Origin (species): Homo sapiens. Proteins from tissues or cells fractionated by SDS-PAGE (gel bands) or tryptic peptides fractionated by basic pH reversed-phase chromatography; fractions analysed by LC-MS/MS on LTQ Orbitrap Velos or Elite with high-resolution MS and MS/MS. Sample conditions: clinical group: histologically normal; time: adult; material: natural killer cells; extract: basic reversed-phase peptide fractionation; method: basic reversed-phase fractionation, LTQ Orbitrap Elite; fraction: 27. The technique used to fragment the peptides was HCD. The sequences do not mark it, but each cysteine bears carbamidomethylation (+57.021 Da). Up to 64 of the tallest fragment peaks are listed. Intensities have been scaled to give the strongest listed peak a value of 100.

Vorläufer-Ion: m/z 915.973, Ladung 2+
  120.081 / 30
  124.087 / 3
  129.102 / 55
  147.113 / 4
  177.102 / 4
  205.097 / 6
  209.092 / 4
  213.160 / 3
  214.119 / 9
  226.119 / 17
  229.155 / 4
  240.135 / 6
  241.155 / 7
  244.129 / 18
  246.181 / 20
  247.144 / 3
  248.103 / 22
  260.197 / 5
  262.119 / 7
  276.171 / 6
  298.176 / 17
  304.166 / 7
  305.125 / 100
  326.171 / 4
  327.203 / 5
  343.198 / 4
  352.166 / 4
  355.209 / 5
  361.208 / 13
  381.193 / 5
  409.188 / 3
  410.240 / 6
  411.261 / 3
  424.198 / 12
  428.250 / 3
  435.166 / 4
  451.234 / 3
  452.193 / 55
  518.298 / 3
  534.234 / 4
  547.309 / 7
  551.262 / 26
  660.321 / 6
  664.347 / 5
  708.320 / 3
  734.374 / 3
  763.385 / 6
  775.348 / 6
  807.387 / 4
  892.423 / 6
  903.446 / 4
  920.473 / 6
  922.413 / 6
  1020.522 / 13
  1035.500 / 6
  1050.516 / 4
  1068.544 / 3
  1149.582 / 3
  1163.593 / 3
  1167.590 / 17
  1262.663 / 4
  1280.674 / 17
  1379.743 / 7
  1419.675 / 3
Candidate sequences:
1. (+43.01)-GFGFVLFKESESVDKV (99%)
Mods: carbamylation on the N-terminus
Molecular formula: C85H127N19O26
Calculated mass: 1829.9200 Da
Intensity explained: 65%
Source protein: Heterogeneous nuclear ribonucleoprotein D0 (HNRNPD, Q14103)
Location: 139-154
Order not shown by the fragments: G1-F2, S10-E11, S12-V13, K15-V16
Labelled peaks: 120.081 = immonium F, 177.102 = int FG-CO, 205.097 = int FG, 213.160 = int VL, 229.155 = y2-NH3, 244.129 = int DK, 246.181 = y2, 247.144 = int FV, 248.103 = b2, 276.171 = int FK, 304.166 = int GFV, 305.125 = b3, 343.198 = y3-H2O, 352.166 = int FGF, 361.208 = y3, 424.198 = a4, 451.234 = int FGFV, 452.193 = b4, 518.298 = int LFKE, 547.309 = y5, 551.262 = b5, 664.347 = b6, 763.385 = y7, 892.423 = y8, 1020.522 = y9, 1068.544 = b9, 1149.582 = y10-H2O, 1167.590 = y10, 1262.663 = y11-H2O, 1280.674 = y11, 1379.743 = y12